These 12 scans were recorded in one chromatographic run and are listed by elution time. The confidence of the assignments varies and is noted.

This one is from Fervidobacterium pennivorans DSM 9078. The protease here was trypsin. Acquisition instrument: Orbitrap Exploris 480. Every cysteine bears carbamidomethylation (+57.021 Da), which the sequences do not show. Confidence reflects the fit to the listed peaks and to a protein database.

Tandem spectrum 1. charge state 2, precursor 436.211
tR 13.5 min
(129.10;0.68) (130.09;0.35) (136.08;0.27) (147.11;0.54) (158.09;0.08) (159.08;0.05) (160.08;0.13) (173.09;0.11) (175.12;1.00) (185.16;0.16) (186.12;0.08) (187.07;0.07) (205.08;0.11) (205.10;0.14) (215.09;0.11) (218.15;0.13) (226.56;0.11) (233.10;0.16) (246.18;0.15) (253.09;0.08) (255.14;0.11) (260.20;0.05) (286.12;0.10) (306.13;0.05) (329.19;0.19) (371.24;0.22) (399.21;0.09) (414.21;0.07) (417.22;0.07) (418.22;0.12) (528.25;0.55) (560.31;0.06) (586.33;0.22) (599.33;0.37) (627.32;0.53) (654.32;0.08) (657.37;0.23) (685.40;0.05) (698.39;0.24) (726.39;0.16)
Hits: no reliable match

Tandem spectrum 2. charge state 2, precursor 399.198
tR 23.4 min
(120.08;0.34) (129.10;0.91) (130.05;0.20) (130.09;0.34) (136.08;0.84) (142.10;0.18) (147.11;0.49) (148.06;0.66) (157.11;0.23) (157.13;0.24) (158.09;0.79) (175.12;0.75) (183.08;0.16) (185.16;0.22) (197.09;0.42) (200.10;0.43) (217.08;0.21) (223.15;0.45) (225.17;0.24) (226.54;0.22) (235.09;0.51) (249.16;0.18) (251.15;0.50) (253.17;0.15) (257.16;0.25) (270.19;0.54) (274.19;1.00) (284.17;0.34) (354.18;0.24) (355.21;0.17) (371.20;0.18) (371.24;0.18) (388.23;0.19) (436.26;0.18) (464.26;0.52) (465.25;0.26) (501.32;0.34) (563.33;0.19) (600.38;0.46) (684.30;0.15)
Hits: no reliable match

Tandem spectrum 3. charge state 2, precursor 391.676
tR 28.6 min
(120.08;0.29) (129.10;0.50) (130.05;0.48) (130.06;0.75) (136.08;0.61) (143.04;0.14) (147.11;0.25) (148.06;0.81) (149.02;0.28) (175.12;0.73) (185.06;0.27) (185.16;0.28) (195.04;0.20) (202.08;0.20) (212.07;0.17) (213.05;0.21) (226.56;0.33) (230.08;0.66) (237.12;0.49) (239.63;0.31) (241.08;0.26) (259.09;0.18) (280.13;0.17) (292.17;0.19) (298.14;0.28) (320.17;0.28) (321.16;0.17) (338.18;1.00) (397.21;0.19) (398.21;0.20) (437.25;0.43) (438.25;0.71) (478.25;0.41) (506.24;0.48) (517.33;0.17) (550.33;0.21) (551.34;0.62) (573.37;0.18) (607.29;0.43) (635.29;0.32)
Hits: no peptide assigned

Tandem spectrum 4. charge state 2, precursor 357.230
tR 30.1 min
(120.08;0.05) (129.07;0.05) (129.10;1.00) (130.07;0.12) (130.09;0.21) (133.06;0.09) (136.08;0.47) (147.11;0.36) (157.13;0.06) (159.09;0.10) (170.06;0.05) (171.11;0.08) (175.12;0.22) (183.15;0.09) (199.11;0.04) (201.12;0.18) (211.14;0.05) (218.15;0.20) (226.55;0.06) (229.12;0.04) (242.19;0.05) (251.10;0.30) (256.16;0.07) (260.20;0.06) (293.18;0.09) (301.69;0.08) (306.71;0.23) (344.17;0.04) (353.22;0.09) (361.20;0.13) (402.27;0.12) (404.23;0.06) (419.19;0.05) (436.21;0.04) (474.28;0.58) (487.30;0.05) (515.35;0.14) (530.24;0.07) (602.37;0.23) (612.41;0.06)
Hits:
1) TPLAAIK	probable, 90%
Assignments: y1-H2O+ (129.10); y1-NH3+ (130.09); y1+ (147.11); a2+ (171.11); b2+ (199.11); y2-H2O+ (242.19); internal LAA (256.16); y2+ (260.20); y6++ (306.71); internal PLAA (353.22); y4+ (402.27); y5+ (515.35); y6+ (612.41)

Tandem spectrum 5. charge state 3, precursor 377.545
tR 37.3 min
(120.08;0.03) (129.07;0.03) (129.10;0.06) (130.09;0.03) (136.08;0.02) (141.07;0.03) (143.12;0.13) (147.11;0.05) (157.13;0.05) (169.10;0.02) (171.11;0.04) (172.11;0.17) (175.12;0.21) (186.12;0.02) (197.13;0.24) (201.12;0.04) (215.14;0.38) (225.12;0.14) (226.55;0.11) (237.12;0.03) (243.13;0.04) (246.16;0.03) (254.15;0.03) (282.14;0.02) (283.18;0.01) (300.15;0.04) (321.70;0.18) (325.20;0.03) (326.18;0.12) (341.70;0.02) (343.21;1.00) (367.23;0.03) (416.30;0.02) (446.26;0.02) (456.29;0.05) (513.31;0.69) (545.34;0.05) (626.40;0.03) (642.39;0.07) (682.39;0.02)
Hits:
1) ALTYHGLEVK	uncertain, 60%
Assignments: y1-H2O+ (129.10); y1-NH3+ (130.09); imm Y (136.08); y1+ (147.11); a2+ (157.13); y6++ (341.70); y5+ (545.34); y6+ (682.39)
Another precursor seems to contribute: ELGLPAR, 2+, precursor 378.22. Ions: y1+ (175.12); b2+ (243.13); y2+ (246.16); b3+ (300.15); y3+ (343.21); y4+ (456.29); y5+ (513.31); y6+ (626.40)

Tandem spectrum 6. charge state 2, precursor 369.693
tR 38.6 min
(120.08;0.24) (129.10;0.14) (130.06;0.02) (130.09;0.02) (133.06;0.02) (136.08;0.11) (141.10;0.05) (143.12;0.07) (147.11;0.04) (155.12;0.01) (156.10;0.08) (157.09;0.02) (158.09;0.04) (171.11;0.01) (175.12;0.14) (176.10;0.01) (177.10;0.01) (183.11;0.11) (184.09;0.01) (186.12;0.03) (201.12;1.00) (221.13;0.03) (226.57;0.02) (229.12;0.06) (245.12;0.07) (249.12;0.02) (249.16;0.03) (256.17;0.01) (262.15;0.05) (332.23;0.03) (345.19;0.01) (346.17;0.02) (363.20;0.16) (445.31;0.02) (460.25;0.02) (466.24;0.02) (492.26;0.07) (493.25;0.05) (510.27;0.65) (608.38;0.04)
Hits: none found

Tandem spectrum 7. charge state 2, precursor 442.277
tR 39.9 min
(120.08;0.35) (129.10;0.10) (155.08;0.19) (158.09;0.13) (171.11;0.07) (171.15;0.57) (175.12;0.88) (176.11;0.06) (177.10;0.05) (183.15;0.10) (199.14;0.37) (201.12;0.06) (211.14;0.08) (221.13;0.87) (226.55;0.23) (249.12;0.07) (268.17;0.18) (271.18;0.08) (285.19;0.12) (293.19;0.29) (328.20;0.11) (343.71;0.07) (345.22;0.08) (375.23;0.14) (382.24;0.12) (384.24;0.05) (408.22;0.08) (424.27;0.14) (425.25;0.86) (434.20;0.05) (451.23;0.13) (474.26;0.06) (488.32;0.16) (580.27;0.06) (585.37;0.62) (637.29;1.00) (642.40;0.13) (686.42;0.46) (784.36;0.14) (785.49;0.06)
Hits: unknown
A peptide near this m/z would explain some peaks: VVTPIISR, 2+, precursor 442.78. Ions: y1+ (175.12); b2+ (199.14); y3+ (375.23); y4+ (488.32); y5+ (585.37); y6+ (686.42); y7+ (785.49)

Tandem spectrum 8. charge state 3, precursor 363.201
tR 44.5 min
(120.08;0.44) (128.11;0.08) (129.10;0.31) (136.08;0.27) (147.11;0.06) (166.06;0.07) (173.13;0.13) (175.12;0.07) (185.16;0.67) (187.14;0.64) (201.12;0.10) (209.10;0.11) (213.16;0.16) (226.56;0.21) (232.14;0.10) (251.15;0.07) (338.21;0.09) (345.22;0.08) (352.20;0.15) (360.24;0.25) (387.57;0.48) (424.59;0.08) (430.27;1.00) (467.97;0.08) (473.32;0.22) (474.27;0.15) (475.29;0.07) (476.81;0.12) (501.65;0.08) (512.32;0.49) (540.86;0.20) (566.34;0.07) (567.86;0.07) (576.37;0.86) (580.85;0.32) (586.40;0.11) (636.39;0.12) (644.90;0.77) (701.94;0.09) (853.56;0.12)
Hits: none found

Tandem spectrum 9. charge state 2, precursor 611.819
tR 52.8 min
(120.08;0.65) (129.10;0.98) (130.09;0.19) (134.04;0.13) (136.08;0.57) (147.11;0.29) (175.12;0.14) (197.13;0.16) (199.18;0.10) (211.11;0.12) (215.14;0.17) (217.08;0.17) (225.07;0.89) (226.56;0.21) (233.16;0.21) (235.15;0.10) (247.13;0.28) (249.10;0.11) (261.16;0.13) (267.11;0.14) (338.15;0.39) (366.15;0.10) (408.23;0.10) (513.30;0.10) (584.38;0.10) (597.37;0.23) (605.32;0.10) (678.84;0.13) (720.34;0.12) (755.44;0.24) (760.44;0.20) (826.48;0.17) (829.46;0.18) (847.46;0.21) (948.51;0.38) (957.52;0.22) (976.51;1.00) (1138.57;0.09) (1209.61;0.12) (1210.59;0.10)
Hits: no confident match

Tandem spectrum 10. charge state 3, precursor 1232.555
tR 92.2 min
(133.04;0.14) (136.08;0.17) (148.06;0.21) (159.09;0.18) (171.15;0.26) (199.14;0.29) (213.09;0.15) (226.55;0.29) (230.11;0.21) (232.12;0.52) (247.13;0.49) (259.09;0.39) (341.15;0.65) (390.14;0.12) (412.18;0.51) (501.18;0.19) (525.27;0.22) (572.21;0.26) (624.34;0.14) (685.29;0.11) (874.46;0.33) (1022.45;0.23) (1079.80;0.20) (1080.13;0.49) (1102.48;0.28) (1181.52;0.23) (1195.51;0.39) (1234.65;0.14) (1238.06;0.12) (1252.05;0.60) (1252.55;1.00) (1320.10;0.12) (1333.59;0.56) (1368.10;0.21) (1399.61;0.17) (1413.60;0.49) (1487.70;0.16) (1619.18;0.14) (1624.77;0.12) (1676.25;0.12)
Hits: no confident match

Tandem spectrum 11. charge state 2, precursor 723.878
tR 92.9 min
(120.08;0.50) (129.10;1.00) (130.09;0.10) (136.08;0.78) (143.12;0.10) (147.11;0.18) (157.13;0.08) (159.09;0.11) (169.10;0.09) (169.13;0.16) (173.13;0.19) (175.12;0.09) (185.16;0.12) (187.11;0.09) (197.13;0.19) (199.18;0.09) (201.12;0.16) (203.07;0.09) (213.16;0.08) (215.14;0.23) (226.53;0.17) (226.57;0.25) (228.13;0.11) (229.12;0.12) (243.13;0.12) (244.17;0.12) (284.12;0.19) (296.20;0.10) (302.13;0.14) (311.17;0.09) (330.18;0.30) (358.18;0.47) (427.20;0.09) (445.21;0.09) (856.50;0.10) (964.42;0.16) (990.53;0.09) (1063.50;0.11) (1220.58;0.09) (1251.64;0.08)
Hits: no confident match

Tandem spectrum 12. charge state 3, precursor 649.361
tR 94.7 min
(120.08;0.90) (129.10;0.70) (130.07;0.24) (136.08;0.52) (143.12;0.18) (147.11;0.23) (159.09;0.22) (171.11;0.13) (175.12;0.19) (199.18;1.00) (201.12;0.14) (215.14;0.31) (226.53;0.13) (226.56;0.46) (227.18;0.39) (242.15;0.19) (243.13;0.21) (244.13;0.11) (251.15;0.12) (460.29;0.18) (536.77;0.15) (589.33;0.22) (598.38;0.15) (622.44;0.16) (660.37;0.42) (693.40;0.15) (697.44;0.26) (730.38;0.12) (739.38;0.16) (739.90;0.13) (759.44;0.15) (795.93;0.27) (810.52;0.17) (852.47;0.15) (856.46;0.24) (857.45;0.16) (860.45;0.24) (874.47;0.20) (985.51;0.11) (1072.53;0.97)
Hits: unknown